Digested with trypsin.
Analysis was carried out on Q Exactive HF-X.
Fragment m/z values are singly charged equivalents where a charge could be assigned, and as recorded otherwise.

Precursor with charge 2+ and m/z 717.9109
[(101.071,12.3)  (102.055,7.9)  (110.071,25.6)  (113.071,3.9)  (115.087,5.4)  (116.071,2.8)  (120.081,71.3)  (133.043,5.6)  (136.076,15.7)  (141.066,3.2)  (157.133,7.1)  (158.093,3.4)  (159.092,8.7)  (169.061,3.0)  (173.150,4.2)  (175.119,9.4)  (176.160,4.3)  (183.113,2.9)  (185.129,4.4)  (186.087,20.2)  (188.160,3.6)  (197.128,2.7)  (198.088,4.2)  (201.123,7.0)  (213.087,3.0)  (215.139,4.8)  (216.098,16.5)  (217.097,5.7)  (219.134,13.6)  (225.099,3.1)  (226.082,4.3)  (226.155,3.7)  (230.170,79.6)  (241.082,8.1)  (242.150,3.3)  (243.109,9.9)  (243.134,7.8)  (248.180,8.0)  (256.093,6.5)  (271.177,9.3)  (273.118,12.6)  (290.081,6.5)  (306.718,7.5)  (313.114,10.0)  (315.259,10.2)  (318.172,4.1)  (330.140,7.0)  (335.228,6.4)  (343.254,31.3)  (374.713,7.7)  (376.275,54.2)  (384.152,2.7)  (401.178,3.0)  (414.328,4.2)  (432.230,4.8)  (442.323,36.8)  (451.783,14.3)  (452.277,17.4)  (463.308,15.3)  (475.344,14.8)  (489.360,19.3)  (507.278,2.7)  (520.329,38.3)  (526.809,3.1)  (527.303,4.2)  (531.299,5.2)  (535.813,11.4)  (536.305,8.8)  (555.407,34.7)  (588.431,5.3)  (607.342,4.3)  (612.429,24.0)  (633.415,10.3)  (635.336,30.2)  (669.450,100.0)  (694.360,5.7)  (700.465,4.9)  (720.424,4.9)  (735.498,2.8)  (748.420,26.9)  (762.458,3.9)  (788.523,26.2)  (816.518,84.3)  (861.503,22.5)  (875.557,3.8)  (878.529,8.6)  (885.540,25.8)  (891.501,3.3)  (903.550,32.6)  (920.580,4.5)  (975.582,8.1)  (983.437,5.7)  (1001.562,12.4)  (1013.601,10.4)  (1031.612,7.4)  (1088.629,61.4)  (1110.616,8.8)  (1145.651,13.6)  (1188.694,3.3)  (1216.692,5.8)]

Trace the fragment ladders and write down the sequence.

The precursor at m/z 717.9109, charge 2+, has a neutral mass of 1433.807 Da.

b ladder, read from the N-terminal end, beginning with a proton (1.007):
b1 343.254: +342.247 = L/I with the terminal +229.16
b2 442.323: +99.069 = V
b3 555.407: +113.084 = L/I
b4 612.429: +57.022 = G
b5 669.450: +57.021 = G
b6 816.518: +147.068 = F
b7 903.550: +87.032 = S
b8 1031.612: +128.062 = Q
b9 1088.629: +57.017 = G
b10 1145.651: +57.022 = G
b11 1216.692: +71.041 = A
Beyond the last b ion, up to the whole peptide (MH+, less water): 200.11 = a gap that may be L/I + S, or T + V (this step gives no order)

Combined: (+229.16)-LVLGGFSQGGA{200.11}. These steps give only the mass of each gap. I and L are not distinguished.

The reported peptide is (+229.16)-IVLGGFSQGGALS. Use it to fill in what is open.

Gap 200.11 -> LS (200.116)
Peptide mass: 1433.808 Da (calculated).

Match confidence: confident
Annotated peaks: 219.134 (y2+), 343.254 (b1+), 442.323 (b2+), 555.407 (b3+), 612.429 (b4+), 669.450 (b5+), 816.518 (b6+), 903.550 (b7+), 1031.612 (b8+), 1088.629 (b9+), 1145.651 (b10+), 1216.692 (b11+), 201.123 (y2-H2O+), 885.540 (b7-H2O+), 1013.601 (b8-H2O+), 315.259 (a1+), 414.328 (a2+), 788.523 (a6+), 875.557 (a7+), 1188.694 (a11+), 157.133 (AL-CO internal), 158.093 (QG-CO internal), 185.129 (AL internal), 186.087 (QG internal), 198.088 (SQ-H2O internal), 216.098 (SQ internal), 242.150 (GAL internal), 243.109 (QGG internal), 273.118 (SQG internal), 330.140 (SQGG internal), 101.071 (Q immonium), 120.081 (F immonium), 230.170 (tag ion)